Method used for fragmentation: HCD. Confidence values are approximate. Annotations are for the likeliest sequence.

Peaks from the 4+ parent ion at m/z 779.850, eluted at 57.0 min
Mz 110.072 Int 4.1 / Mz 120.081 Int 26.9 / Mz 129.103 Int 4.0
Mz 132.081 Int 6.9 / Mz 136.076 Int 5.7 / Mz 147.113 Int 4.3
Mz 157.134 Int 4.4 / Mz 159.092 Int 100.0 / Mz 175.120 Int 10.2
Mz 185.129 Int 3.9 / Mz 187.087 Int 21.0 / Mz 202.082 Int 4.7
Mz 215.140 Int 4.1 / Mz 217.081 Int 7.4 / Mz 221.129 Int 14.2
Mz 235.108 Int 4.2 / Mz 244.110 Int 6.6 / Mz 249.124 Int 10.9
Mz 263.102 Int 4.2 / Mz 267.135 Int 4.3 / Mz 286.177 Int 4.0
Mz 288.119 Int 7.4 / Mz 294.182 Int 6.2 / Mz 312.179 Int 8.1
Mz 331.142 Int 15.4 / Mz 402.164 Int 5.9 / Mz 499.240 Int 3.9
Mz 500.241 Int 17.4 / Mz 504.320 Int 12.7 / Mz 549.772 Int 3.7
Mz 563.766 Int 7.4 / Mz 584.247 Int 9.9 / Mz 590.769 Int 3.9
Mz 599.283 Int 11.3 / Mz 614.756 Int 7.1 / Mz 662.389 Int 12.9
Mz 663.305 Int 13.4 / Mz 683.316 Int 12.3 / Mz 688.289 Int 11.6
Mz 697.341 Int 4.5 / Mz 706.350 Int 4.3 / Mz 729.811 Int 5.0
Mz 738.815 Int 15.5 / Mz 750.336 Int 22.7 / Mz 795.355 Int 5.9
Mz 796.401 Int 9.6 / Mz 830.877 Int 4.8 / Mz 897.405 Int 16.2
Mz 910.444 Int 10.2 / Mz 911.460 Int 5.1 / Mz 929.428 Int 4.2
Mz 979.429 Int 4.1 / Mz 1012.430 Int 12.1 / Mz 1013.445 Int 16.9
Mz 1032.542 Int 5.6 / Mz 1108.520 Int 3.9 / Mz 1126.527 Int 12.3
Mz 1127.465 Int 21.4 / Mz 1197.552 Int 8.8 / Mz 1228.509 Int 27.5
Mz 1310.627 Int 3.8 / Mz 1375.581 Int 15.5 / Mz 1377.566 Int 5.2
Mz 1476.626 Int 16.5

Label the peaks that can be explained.
imm(H) (110.072); imm(F) (120.081); imm(Y) (136.076); internal AI-CO (157.134); imm(W) (159.092); y1 (175.120); internal AI (185.129); internal NS (202.082); internal IT (215.140); internal SE (217.081); internal TF-CO (221.129); internal SF (235.108); internal GW (244.110); internal TF (249.124); internal DF (263.102); internal AIT (286.177); internal SEA (288.119); y2 (312.179); b3 (331.142); internal NSEA (402.164); y4 (500.241); b10++ (563.766); internal PSFHD (584.247); y10++ (614.756); y5 (663.305); internal PSFHDV (683.316); y11++ (688.289); y12-H2O++ (729.811); y12++ (738.815); y6 (750.336); y13++ (795.355); y14++ (830.877); y7 (897.405); y24+++ (929.428); y8 (1012.430); b9 (1013.445); b10-H2O (1108.520); b10 (1126.527); y9 (1127.465); y10 (1228.509); y11 (1375.581); y12 (1476.626)

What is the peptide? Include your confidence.
SGWPSFHDVINSEAITFTDDFSYGMHR
Confidence: confident, 99%

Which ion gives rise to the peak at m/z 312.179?
Ion y2 is the peak at m/z 312.179: the last 2 residues (HR), charge 1+.

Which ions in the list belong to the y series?
y1, y2, y4, y5, y6, y7, y8, y9, y10, y11, y12, y13, y14 and y24.